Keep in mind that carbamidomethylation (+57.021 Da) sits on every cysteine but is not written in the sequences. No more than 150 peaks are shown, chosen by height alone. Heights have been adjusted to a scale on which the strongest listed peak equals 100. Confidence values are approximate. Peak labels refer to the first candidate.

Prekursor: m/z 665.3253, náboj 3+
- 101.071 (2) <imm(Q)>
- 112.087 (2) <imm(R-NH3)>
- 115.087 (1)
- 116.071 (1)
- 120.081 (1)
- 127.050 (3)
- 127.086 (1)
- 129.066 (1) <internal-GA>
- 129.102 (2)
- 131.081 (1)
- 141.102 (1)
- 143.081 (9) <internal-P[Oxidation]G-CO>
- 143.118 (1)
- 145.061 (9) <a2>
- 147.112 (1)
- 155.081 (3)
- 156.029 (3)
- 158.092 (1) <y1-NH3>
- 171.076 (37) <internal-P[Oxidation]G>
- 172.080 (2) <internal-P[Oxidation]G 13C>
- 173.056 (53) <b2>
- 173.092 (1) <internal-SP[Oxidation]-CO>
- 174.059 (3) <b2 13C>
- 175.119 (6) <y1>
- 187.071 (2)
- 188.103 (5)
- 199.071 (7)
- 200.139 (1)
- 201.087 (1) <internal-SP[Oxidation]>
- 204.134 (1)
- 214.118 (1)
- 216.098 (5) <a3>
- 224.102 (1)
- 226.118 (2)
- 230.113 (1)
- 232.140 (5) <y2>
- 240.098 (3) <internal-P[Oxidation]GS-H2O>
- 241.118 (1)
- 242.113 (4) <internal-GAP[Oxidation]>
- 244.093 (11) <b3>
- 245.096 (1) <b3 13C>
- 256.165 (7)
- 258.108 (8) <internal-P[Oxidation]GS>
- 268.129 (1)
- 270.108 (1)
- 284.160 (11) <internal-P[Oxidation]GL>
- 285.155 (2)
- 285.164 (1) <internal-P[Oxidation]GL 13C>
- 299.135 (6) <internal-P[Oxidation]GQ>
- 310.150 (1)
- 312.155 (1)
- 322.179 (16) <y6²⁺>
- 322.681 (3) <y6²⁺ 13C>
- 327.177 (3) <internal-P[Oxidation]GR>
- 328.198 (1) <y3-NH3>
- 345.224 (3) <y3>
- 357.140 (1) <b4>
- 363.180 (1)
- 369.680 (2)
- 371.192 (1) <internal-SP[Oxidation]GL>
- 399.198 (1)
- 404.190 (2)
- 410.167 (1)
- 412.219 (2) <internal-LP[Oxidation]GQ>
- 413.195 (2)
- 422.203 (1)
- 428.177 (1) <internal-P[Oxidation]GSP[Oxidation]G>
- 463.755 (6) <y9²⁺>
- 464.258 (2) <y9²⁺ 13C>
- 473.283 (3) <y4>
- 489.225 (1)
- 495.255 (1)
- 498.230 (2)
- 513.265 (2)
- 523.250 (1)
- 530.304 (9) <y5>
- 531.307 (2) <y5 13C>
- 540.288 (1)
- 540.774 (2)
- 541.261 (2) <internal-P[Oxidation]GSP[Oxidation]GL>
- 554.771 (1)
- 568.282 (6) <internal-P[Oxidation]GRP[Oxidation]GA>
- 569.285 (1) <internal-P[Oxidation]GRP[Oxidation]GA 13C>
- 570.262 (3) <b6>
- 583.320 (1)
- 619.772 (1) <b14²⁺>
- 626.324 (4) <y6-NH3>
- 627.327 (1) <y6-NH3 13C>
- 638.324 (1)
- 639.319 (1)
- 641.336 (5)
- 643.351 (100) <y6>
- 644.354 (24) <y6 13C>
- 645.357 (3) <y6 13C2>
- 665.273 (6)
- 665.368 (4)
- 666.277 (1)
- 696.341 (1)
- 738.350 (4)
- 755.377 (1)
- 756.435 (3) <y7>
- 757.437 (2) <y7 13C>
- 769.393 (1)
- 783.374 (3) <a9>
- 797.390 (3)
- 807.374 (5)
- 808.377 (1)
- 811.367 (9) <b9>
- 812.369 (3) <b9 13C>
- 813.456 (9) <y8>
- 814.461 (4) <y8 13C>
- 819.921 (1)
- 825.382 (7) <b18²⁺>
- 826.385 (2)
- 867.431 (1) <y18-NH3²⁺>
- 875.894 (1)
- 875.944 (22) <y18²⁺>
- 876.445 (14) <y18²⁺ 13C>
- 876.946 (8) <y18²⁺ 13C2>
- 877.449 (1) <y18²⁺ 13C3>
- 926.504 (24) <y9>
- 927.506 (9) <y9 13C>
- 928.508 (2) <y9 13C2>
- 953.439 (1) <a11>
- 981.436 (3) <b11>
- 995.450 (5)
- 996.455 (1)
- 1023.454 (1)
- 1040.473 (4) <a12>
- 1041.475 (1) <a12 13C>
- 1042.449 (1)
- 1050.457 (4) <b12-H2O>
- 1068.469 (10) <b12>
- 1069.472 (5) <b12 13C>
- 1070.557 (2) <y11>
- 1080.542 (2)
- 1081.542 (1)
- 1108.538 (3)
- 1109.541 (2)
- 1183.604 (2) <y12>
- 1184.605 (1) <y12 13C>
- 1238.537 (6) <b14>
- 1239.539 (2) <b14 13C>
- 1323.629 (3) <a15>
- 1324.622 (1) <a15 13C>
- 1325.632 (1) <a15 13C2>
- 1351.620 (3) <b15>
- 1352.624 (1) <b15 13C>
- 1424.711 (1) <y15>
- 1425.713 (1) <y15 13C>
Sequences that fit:
#1 DGAP[Oxidation]GRP[Oxidation]GAP[Oxidation]GSP[Oxidation]GLP[Oxidation]GQIGR: 70%

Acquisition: Species listed for the study: Homo sapiens and Mus musculus. Recorded for this sample: strain: HEp3; material: tumor xenograft; health: head and neck squamous cell carcinoma; tumor state: proliferative; extract: decellularized ECM-enriched insoluble fraction. Digestion protease: trypsin. For these measurements the instrument was LTQ Orbitrap Velos.